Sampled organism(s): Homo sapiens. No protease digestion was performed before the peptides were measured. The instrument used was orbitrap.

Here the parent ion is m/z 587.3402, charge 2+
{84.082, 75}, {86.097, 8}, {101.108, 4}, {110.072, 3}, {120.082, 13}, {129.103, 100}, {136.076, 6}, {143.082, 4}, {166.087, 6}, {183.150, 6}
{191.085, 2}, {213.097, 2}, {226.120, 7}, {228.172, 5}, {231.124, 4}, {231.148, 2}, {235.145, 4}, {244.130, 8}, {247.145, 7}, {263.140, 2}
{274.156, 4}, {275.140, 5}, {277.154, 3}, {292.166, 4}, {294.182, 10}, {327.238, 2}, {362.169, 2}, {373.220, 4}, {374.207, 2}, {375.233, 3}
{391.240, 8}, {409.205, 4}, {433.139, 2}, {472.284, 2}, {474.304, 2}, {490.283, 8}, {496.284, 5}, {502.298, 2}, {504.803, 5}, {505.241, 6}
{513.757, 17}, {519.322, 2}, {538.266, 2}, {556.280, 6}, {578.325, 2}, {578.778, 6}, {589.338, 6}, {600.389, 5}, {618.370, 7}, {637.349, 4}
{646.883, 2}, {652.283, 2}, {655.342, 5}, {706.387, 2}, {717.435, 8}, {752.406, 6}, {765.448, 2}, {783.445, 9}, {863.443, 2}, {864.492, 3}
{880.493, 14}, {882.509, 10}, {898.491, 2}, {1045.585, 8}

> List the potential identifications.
{"KYVKVFDKF": "almost certain, 99%"}

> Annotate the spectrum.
[(84.082, "Imm-K-NH3"), (101.108, "a1"), (120.082, "Imm-F"), (136.076, "Imm-Y"), (166.087, "y1"), (274.156, "b2-H2O"), (275.140, "b2-NH3"), (277.154, "y2-NH3"), (292.166, "b2"), (294.182, "y2"), (327.238, "int VKV"), (362.169, "int VFD"), (373.220, "b3-H2O"), (374.207, "b3-NH3"), (391.240, "b3"), (409.205, "y3"), (496.284, "b8-NH3²⁺"), (502.298, "b4-NH3"), (504.803, "b8²⁺"), (519.322, "b4"), (538.266, "y4-H2O"), (556.280, "y4"), (578.325, "parent-H2O²⁺"), (600.389, "b5-H2O"), (655.342, "y5"), (783.445, "y6"), (864.492, "y7-H2O"), (880.493, "b7"), (882.509, "y7"), (1045.585, "y8")]